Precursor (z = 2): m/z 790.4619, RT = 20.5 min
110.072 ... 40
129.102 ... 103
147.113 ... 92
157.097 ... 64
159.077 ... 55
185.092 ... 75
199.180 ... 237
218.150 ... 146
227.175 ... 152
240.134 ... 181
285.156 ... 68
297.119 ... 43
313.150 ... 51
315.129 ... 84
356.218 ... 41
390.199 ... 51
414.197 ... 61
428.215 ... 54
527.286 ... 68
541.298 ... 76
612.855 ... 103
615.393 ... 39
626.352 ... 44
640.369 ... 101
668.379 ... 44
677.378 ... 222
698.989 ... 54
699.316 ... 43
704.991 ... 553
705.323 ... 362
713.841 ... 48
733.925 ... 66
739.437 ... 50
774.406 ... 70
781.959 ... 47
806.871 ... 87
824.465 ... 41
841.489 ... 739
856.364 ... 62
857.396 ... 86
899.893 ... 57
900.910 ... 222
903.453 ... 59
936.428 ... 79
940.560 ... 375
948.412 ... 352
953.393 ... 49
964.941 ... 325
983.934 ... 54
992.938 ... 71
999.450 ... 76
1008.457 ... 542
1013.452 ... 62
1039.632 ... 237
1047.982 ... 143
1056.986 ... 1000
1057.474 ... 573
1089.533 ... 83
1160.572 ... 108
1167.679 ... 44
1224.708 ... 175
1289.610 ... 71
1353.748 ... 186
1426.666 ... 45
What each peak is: 129.102 (y1-H2O); 147.113 (y1); 199.180 (a2); 227.175 (b2); 285.156 (internal GQV); 297.119 (internal EGQ-H2O); 315.129 (internal EGQ); 356.218 (b3); 414.197 (internal EGQV); 428.215 (internal IEGQ); 541.298 (b5); 612.855 (y11++); 615.393 (y5); 640.369 (b6); 668.379 (y12-H2O++); 677.378 (y12++); 733.925 (y13++); 739.437 (b7); 781.959 (prec-NH3++); 824.465 (y7-NH3); 841.489 (y7); 940.560 (y8); 1039.632 (y9); 1167.679 (y10); 1224.708 (y11); 1353.748 (y12)
Top candidate: LIEGQVVPERVNVK
Posterior probability: 0.99
Modifications: none
Molecular formula: C70H122N20O21
Calculated monoisotopic mass: 1578.9093 Da
Mass error: -0.1 ppm
Explained intensity: 36%
Organism: Akkermansia muciniphila
Observed mass: 1578.909 Da
Residues whose order the peaks leave open: P8-E9, R10-V13
Another precursor seems to contribute: ASVPSGASTGEHEAWELRDGDAK (3+), giving 159.077 (b2); 218.150 (y2); 390.199 (y4); 774.406 (y7); 903.453 (y8); 1089.533 (y9); 1160.572 (y10); 1289.610 (y11); 1426.666 (y12)

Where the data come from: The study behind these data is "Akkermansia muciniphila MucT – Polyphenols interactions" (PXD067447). Material from Akkermansia muciniphila ATCC BAA-835 was analysed. Sample conditions: strain: MucT (ATCC BAA-835); material: cells; medium: basal medium; treatment: vehicle control; time: 21 h. The digest was prepared with trypsin. Fragmentation was carried out by HCD, with Orbitrap Exploris 480 as the instrument.